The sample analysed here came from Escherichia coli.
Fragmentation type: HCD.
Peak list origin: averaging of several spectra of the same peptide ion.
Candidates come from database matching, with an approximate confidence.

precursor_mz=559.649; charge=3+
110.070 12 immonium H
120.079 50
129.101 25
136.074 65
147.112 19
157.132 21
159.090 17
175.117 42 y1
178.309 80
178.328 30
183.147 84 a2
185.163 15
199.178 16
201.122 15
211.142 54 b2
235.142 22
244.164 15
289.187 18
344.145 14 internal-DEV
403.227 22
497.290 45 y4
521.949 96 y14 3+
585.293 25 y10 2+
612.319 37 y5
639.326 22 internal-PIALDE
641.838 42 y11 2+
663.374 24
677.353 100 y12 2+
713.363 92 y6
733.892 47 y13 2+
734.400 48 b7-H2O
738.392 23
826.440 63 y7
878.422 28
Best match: LPIALDEVITDGHKR - 99%
Formula: C74H125N21O23
Intensity explained: 62%
Protein match: Bifunctional aldehyde-alcohol dehydrogenase AdhE (adhE, P0A9Q7)
Taxon: Escherichia coli
Residues whose order the peaks leave open: D6-V8, G12-K14